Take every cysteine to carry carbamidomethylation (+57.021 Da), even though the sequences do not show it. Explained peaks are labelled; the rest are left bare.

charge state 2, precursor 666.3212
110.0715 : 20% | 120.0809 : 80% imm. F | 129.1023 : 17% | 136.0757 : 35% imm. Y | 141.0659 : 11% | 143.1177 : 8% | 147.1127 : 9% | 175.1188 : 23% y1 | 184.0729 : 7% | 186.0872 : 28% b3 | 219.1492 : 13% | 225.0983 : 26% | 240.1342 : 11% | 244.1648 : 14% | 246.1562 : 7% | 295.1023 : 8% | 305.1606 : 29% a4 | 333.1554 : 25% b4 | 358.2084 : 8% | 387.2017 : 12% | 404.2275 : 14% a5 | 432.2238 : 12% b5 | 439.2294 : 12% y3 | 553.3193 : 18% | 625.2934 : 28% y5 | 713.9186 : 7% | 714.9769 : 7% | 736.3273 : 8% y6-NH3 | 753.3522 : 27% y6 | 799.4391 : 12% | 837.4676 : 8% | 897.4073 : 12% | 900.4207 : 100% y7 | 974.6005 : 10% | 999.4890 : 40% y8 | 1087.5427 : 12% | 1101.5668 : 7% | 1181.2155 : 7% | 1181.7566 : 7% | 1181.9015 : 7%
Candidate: GGAFVFQGETYR
Confidence: 99%
Mods: none | Molecular formula: C61H86N16O18 | Precursor error: -2.1 ppm | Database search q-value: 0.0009 | From protein: Transcription elongation factor SPT5 (A0A0F7SS46) | Protein positions: 390-401 | Protein's organism: Phaffia rhodozyma | Measured neutral mass: 1330.628 Da | Residues whose order the peaks leave open: G1-A3, G8-E9, T10-Y11

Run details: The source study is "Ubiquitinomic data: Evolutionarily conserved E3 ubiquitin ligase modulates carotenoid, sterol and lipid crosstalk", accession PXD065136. Sample organism: Phaffia rhodozyma. The protein sample was treated with trypsin for digestion. Mass spectrometer Q Exactive HF-X, fragmentation HCD.